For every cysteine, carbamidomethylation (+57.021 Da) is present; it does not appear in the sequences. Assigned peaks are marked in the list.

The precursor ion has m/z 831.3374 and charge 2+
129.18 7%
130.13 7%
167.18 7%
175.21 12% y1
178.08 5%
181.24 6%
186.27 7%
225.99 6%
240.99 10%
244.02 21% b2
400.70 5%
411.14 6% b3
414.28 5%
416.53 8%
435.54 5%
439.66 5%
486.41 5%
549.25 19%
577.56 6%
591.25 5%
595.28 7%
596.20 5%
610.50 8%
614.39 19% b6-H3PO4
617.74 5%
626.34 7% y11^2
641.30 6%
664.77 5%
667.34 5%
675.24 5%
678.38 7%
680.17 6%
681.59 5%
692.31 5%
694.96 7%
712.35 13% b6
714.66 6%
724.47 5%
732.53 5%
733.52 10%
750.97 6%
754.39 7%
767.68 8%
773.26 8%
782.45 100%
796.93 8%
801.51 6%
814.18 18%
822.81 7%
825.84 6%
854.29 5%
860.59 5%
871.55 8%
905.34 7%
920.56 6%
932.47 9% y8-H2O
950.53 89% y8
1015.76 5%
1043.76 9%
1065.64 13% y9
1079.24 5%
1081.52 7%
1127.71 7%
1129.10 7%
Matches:
#1 KDS[+79.9663]GEDPATCAFQR | 99%
Modifications: phosphorylation on S3 | Chemical formula: C64H101N20O28PS | Precursor error: +3.0 ppm | Matched intensity: 29% | Cleavages seen: 5 of 13 | Protein: Secreted phosphoprotein 24 (SPP2, Q13103) | Protein positions: 94-107 | Taxon: Homo sapiens | Observed mass: 1660.660 Da | Order not shown by the fragments: K1-D2, G4-E5, P7-Q13

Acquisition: Sampled organism(s): Homo sapiens. Tissue sections lysed in Rapigest (FFPE after xylene/ethanol deparaffinisation, 90°C), reduced, alkylated, trypsin digested, spiked with SIL peptides, C18 desalted and Fe-NTA enriched on AssayMAP Bravo; PRM on Orbitrap Fusion Lumos. Sample details: material: fresh frozen brain tissue; clinical group: glioblastoma multiforme. Data acquired on Orbitrap Fusion Lumos. Fragment tolerance: 0.5 m/z.